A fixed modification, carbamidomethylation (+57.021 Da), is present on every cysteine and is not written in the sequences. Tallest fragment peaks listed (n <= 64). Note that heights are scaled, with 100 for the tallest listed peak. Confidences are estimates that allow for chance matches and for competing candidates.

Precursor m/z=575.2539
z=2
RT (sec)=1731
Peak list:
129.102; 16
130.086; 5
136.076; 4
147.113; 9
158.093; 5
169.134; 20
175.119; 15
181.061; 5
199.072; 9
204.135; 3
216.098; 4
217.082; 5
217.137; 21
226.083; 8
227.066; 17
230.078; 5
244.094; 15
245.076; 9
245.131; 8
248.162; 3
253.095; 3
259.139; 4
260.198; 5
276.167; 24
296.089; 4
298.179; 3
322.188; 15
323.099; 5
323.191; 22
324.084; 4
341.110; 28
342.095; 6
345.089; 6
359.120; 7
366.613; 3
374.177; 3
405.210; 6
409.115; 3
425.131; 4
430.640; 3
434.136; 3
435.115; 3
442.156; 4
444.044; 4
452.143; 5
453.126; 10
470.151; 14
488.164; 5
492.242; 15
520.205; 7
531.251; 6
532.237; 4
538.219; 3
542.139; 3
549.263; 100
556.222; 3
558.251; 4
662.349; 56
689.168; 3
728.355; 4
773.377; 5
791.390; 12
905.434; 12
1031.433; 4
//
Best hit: EDNELGSETR (confidence 99%)
Calculated monoisotopic mass: 1148.4946 Da; Backbone bonds with an ion: 8 of 9; Protein: Heparan-alpha-glucosaminide N-acetyltransferase (A0A8R2M444); Position in protein: 157-166; Protein's organism: Bombyx mori; Order taken from the database: E1-D2
Marked peaks: y_5 at 549.26, y_6 at 662.35, b_3-H2O at 341.11, y_2 at 276.17, b_2-H2O at 227.07, y_1 at 175.12, internal NE at 244.09, y_4 at 492.24, b_4-H2O at 470.15, y_8 at 905.43, y_7 at 791.39, b_2 at 245.08, internal NE-H2O at 226.08, b_3 at 359.12, b_3-NH3 at 342.10, y_3 at 405.21, y_5-H2O at 531.25, b_4 at 488.16, a_2 at 217.08, internal DN at 230.08, y_1-NH3 at 158.09, y_7-H2O at 773.38, y_5-NH3 at 532.24, y_2-NH3 at 259.14, internal NE-CO at 216.10

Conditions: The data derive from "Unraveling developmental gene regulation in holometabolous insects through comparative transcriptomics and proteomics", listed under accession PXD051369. The sample was prepared from Bombyx mori. Conditions of this sample: material: whole animal; time: egg, freshly laid (white); stage: egg. The protease used was trypsin. The measurements used Orbitrap Exploris 480 as the mass spectrometer and HCD for fragmentation.